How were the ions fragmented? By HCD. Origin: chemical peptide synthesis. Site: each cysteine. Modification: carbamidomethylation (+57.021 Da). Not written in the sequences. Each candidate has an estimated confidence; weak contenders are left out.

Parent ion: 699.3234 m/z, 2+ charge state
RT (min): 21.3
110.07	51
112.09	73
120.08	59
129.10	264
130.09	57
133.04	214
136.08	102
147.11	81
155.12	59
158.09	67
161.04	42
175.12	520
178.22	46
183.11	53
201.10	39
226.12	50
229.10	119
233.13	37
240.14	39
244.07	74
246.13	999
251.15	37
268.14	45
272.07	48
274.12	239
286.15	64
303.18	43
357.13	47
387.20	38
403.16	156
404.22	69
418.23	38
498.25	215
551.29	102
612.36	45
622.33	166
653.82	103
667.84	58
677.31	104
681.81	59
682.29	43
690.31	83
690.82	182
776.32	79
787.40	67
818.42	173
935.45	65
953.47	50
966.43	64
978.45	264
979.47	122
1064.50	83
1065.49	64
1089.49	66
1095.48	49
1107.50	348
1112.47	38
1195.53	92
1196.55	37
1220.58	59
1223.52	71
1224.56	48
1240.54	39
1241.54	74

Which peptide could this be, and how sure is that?
CLECGRAFTQR
Estimated probability: 0.99

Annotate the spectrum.
246.13 = a2; 175.12 = y1; 1107.50 = y9-NH3; 978.45 = y8-NH3; 274.12 = b2; 498.25 = y8^2; 133.04 = a1; 690.82 = prec-NH3^2; 818.42 = y7-NH3; 622.33 = y5; 403.16 = b3; 551.29 = y4; 1195.53 = a10; 690.31 = prec-H2O^2; 776.32 = b6; 112.09 = R-NH3 immonium; 1223.52 = b10; 404.22 = y3; 158.09 = y1-NH3; 286.15 = y2-NH3; 120.08 = F immonium; 1220.58 = y10-NH3; 1095.48 = b9; 303.18 = y2; 418.23 = y7^2; 387.20 = y3-NH3